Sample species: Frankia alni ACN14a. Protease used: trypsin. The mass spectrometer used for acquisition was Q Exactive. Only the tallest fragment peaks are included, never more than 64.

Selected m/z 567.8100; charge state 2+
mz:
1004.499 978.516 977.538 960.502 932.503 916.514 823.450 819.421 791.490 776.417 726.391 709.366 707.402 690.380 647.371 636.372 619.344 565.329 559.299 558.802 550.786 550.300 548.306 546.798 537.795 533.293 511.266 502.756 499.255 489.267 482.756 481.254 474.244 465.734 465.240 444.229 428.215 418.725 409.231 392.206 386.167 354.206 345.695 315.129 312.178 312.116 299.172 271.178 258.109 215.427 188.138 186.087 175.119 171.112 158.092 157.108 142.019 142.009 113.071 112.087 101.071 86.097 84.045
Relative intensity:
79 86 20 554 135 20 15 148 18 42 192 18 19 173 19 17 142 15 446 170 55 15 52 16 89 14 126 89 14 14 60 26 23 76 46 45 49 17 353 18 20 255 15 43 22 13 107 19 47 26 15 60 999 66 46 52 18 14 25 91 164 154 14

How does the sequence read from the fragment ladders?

A neutral mass of 1133.605 Da follows from the precursor at m/z 567.8100 with charge 2+.

y-ion ladder, read starting at the C-terminus, from H2O plus a proton (19.018):
y1 175.119: +156.101 = R
y2 312.178: +137.059 = H
y3 409.231: +97.053 = P
y4 565.329: +156.098 = R
y5 636.372: +71.043 = A
y6 707.402: +71.030 = A
Difference between MH+ and the last y ion: 427.21 = residues left unassigned

Reading the b ions from the N-terminus, with a proton (1.007) as the start:
b2 171.112: +170.105 = a gap (could be A + V, or G + L/I, in either order)
b3 299.172: +128.060 = Q
b4 428.215: +129.043 = E
b5 499.255: +71.040 = A
b7 726.391: +227.136 = a gap (could be A + R, or L/I + N, or Q + V, in either order)
b8 823.450: +97.059 = P
b9 960.502: +137.052 = H
Difference between MH+ less water and the last b ion: 156.10 = R

Combined: [170.105]QEAARPHR. These steps give only the mass of each gap.

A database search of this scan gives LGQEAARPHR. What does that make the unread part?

170.105: LG, 170.106 by calculation
Its calculated mass is 1133.605 Da, and the precursor gives 1133.605.

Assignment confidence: 0.99
Assigned peaks:
- immonium E-H2O, 84.045
- immonium L/I, 86.097
- immonium Q, 101.071
- immonium R-NH3, 112.087
- y(1)-H2O, 157.108
- y(1)-NH3, 158.092
- b(2), 171.112
- y(1), 175.119
- int. GQ, 186.087
- int. QE, 258.109
- a(3), 271.178
- b(3), 299.172
- y(2), 312.178
- int. GQE, 315.129
- y(6)-NH3++, 345.695
- y(6)++, 354.206
- int. GQEA, 386.167
- y(3)-NH3, 392.206
- y(3), 409.231
- y(7)++, 418.725
- b(4), 428.215
- y(8)-NH3++, 474.244
- y(8)++, 482.756
- b(5), 499.255
- y(9)-NH3++, 502.756
- y(9)++, 511.266
- y(4)-NH3, 548.306
- precursor-H2O++, 558.802
- precursor-NH3++, 559.299
- y(4), 565.329
- y(5)-NH3, 619.344
- y(5), 636.372
- y(6)-NH3, 690.380
- y(6), 707.402
- b(7)-NH3, 709.366
- b(7), 726.391
- y(7)-NH3, 819.421
- b(8), 823.450
- a(9), 932.503
- b(9), 960.502
- y(9)-NH3, 1004.499